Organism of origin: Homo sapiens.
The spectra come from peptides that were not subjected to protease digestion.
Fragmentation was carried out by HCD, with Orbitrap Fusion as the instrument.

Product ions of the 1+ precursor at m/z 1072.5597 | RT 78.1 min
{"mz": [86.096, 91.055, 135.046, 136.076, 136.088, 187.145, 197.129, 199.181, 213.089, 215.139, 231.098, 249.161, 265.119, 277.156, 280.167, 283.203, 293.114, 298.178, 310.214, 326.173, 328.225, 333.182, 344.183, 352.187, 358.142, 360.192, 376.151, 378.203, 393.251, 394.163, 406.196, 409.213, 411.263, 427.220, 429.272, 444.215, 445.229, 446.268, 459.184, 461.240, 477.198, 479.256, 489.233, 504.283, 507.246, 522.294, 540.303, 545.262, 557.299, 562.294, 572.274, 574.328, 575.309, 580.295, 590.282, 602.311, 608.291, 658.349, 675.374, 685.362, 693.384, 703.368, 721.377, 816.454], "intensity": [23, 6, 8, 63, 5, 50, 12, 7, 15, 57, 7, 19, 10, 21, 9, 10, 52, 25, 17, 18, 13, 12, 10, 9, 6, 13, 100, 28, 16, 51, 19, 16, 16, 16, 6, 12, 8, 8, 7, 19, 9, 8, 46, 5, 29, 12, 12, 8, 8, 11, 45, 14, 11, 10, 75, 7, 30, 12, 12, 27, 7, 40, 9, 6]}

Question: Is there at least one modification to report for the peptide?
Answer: No, there is none to report.

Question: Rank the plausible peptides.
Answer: {"TLYETIIGY": 0.95}

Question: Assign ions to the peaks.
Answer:
  352.187 y3+
  215.139 b2+
  378.203 b3+
  507.246 b4+
  608.291 b5+
  721.377 b6+
  489.233 b4-H2O+
  590.282 b5-H2O+
  703.368 b6-H2O+
  816.454 b7-H2O+
  187.145 a2+
  580.295 a5+
  693.384 a6+
  310.214 internal TII-H2O
  326.173 internal ETI-H2O
  328.225 internal TII
  344.183 internal ETI
  376.151 internal YET-H2O
  394.163 internal YET
  406.196 internal LYE
  86.096 imm(L/I)
  136.076 imm(Y)

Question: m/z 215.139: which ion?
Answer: The annotation at m/z 215.139 is b2+, which stands for the first 2 residues (TL), charge 1+.

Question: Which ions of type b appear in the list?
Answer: b2, b3, b4, b5 and b6.